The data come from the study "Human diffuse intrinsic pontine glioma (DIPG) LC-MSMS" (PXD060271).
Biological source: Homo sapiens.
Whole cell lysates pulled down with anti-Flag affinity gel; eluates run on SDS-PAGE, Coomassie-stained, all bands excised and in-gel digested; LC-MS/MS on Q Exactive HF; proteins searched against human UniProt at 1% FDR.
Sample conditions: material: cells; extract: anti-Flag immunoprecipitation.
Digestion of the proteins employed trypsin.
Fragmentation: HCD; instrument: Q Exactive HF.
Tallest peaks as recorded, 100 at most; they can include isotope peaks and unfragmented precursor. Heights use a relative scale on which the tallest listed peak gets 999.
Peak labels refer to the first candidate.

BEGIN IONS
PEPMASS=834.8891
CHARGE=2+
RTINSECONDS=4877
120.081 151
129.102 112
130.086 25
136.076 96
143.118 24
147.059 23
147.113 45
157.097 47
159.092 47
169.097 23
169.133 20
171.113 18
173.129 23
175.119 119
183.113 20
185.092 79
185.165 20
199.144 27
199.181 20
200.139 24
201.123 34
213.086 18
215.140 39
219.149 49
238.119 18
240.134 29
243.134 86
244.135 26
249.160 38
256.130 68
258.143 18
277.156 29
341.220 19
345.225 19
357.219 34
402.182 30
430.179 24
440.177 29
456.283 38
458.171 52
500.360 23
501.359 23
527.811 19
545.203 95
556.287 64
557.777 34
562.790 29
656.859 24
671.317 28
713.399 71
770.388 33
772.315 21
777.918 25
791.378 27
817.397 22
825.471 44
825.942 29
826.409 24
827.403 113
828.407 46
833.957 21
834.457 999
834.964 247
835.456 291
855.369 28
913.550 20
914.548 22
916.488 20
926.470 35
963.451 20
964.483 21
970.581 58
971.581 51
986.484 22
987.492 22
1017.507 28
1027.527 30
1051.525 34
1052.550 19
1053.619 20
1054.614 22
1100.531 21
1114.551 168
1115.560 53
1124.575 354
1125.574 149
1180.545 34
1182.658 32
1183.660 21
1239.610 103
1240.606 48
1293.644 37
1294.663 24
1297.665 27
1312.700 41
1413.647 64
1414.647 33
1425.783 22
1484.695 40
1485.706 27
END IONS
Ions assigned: 175.119 = y1 +R; 556.287 = y4 +FFS; 671.317 = y5 +D; 770.388 = y6 +V; 827.403 = y7 +G; 926.470 = y8 +V; 1027.527 = y9 +T; 1124.575 = y10 +P; 562.790 = y10^2; 1239.610 = y11 +D; 1413.647 = y12 +C[Propionamide]; 1484.695 = y13 +A; 791.378 = y14^2 +P; 185.092 = b2 +SP; 256.130 = b3 +A; 430.179 = b4 +C[Propionamide]; 545.203 = b5 +D; 238.119 = b3-H2O; 157.097 = a2; 402.182 = a4; 240.134 = int TVG-H2O; 258.143 = int TVG; 458.171 = int PAC[Propionamide]D; 120.081 = Imm-F; 828.407 = y7 isotope; 1125.574 = y10 isotope; 1240.606 = y11 isotope; 1414.647 = y12 isotope; 1485.706 = y13 isotope
Ranking:
  SPAC[Propionamide]DPTVGVDFFSR | 90%
Modifications: propionamide on C4
Precursor error: +1.4 ppm
Backbone bonds with an ion: 12 of 14
Protein match: Ras-related protein Rab-39A (RAB39A, Q14964)
Residues: 38-52
Protein's organism: Homo sapiens
Residues whose order the peaks leave open: F12-S14